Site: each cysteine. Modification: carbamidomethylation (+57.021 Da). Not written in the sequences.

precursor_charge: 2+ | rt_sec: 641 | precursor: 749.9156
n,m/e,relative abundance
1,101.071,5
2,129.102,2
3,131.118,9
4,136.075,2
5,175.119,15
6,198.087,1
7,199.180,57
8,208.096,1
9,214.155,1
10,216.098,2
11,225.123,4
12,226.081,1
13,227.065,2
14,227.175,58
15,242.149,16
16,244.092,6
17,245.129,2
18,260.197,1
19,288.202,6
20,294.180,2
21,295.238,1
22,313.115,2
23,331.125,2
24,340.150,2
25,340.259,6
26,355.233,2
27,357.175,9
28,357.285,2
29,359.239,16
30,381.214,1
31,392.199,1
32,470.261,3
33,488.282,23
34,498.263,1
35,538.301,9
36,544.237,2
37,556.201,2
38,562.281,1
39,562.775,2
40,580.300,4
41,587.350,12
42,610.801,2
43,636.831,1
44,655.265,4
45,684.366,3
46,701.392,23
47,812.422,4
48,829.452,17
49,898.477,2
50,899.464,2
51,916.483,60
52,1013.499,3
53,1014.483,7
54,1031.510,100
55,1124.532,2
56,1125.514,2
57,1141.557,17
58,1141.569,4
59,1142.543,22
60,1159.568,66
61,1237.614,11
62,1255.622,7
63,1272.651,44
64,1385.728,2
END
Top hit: LLLQDSQNVEALR, 0.99
Mods: none
Molecular formula: C64H111N19O22
Theoretical neutral mass: 1497.8151 Da
Mass error: +1.0 ppm
Explained intensity: 88%
Bond coverage: 12 of 12
Precursor neutral mass: 1497.817 Da
Labelled peaks: y1 at 175.119, y2 at 288.202, y3 at 359.239, y4 at 488.282, y5 at 587.350, y6 at 701.392, y7 at 829.452, y8 at 916.483, y9 at 1031.510, y10 at 1159.568, y11 at 1272.651, y11++ at 636.831, y12 at 1385.728, b2 at 227.175, b3 at 340.259, y6-NH3 at 684.366, y7-NH3 at 812.422, y8-H2O at 898.477, y8-NH3 at 899.464, y9-H2O at 1013.499, y9-NH3 at 1014.483, y10-H2O at 1141.557, y10-NH3 at 1142.543, y11-NH3 at 1255.622, a2 at 199.180, int SQ-H2O at 198.087, int LQ-CO at 214.155, int SQ at 216.098, int LQ at 242.149, int QD at 244.092, int QDS-H2O at 313.115, int QDS at 331.125, int LLQ at 355.233, int LQD at 357.175, int LLQD at 470.261, imm(Q) at 101.071

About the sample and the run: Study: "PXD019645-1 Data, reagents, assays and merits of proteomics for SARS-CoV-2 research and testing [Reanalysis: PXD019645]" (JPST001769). Digestion was done with trypsin. Run on Orbitrap Fusion Lumos.